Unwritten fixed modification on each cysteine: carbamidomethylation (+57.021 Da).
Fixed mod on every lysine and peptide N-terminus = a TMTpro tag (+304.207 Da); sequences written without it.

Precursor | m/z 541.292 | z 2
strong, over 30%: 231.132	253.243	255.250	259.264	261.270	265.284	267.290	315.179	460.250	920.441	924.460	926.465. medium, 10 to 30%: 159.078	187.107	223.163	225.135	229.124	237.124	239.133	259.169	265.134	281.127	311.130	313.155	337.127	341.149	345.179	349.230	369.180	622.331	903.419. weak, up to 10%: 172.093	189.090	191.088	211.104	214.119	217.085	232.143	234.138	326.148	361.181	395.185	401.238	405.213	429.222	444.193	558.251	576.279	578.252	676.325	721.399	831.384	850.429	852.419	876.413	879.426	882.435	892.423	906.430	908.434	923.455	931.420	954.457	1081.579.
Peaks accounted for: y2 232.143 | y3 361.181 | y4 460.250 | y6 676.325 | b3 622.331 | b4 721.399 | y5-NH3 558.251 | precursor 1081.579
Peptide candidates:
1. TTDVEGR (fairly confident)
PTMs: only the fixed ones
Molecular formula: C38[13C]7H77N11[15N]2O17
Intensity explained: 8%
Observed mass: 1080.569 Da

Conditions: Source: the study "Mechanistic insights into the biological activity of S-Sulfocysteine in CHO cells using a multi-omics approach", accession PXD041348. Material from Cricetulus griseus was analysed. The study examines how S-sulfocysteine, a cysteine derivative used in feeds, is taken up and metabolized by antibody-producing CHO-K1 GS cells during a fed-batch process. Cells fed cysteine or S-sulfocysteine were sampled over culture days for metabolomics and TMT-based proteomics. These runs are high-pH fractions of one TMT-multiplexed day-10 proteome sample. Sample details: run type: fraction series; strain: CHO-K1 GS; material: cells; extract: tryptic peptides, high pH reversed-phase fraction; fraction: fraction 1. Digest: trypsin. Instrument for these spectra: timsTOF Pro.